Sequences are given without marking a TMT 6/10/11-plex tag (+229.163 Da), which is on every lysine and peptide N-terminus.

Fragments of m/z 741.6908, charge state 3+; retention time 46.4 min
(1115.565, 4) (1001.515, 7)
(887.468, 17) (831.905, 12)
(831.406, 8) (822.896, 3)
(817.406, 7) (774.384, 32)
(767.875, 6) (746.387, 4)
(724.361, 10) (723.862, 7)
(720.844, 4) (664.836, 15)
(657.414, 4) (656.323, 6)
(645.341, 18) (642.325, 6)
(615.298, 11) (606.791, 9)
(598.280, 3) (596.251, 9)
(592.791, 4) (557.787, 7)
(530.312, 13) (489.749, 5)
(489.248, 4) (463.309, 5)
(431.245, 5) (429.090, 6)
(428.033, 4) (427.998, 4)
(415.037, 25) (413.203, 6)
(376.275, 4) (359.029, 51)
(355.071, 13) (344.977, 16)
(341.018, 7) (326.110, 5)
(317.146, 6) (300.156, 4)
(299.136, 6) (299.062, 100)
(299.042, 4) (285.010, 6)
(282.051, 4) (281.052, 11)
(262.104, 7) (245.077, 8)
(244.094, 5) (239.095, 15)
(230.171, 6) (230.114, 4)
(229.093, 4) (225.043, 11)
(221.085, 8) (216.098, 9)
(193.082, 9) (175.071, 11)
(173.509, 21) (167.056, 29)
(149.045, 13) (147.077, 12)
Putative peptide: NSVDELNNNVEAVSQTSSS
How sure: firm, 99%
Elemental formula: C86[13C]4H148N25[15N]O39
Organism: Homo sapiens
Precursor neutral mass: 2222.051 Da
Specificity: one end was not made by the enzyme
Order not fixed by the main ion series: N1-S2, N8-V13, S14-S17
Fragment annotation:
(1115.565, 4)(?) (1001.515, 7)(b7)
(887.468, 17)(b6) (831.905, 12)(?)
(831.406, 8)(?) (822.896, 3)(?)
(817.406, 7)(?) (774.384, 32)(b5)
(767.875, 6)(?) (746.387, 4)(a5)
(724.361, 10)(?) (723.862, 7)(?)
(720.844, 4)(?) (664.836, 15)(?)
(657.414, 4)(?) (656.323, 6)(?)
(645.341, 18)(b4) (642.325, 6)(?)
(615.298, 11)(?) (606.791, 9)(?)
(598.280, 3)(y17^3) (596.251, 9)(y6)
(592.791, 4)(?) (557.787, 7)(?)
(530.312, 13)(b3) (489.749, 5)(?)
(489.248, 4)(?) (463.309, 5)(?)
(431.245, 5)(b2) (429.090, 6)(?)
(428.033, 4)(?) (427.998, 4)(?)
(415.037, 25)(?) (413.203, 6)(?)
(376.275, 4)(?) (359.029, 51)(?)
(355.071, 13)(?) (344.977, 16)(?)
(341.018, 7)(?) (326.110, 5)(?)
(317.146, 6)(?) (300.156, 4)(?)
(299.136, 6)(?) (299.062, 100)(?)
(299.042, 4)(?) (285.010, 6)(?)
(282.051, 4)(?) (281.052, 11)(?)
(262.104, 7)(y3-18) (245.077, 8)(?)
(244.094, 5)(?) (239.095, 15)(?)
(230.171, 6)(whole tag) (230.114, 4)(?)
(229.093, 4)(?) (225.043, 11)(?)
(221.085, 8)(?) (216.098, 9)(?)
(193.082, 9)(y2) (175.071, 11)(y2-18)
(173.509, 21)(?) (167.056, 29)(?)
(149.045, 13)(?) (147.077, 12)(?)

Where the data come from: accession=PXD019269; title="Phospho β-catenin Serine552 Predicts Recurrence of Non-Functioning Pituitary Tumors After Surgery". The sample comes from Homo sapiens. Conditions of this sample: material: pituitary tumour tissue; clinical group: non-functioning pituitary tumour; extract: TiO2 phosphopeptide enrichment; tmt channels: non-invasive/non-recurrent (126), invasive (127, 129), recurrent (130); fraction: bRPLC fraction 7. Protease used: trypsin. Instrument: LTQ Orbitrap; fragmentation: HCD.